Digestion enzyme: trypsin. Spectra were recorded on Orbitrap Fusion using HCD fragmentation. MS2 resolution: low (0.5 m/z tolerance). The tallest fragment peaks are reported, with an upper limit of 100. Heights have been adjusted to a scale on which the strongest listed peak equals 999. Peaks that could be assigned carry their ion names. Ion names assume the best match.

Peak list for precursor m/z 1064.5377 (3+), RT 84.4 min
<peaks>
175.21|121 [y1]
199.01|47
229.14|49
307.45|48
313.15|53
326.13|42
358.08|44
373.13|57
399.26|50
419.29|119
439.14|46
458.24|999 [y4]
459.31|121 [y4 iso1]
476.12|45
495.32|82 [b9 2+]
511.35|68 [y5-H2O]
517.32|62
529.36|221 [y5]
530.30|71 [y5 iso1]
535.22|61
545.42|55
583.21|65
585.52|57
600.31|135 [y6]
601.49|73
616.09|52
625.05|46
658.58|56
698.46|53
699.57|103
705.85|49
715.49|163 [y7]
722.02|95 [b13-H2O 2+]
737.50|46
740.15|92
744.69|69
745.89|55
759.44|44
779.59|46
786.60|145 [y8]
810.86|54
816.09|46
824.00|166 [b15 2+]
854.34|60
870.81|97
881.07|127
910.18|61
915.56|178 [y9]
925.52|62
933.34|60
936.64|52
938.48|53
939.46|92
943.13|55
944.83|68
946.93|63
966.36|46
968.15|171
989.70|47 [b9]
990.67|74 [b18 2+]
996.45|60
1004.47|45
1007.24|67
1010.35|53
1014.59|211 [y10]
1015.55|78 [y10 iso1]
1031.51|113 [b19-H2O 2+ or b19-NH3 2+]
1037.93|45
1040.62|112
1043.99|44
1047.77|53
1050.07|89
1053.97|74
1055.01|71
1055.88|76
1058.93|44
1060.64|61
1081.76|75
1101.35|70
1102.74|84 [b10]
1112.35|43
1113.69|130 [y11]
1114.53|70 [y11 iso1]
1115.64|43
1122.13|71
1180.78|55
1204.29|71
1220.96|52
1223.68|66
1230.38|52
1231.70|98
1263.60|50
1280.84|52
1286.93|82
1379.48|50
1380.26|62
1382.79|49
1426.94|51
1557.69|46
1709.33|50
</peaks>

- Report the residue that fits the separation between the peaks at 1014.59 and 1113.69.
  Measured gap 99.10 versus residue mass 99.07: a match to valine (V).

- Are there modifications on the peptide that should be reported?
  No.

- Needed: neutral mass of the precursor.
  Computed: 3190.591 Da. Method: (m/z − 1.00728) × 3.

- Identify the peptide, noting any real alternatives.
  1. RGVNIASQYLQTEGELGYVVVEADAAPADR: 0.99

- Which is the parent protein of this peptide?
  D-3-phosphoglycerate dehydrogenase (BK022_16660, A0A1S1P408), residues 363 to 392 (other genes whose proteins hold it: 1).

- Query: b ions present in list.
  b9, b10, b15 and b18.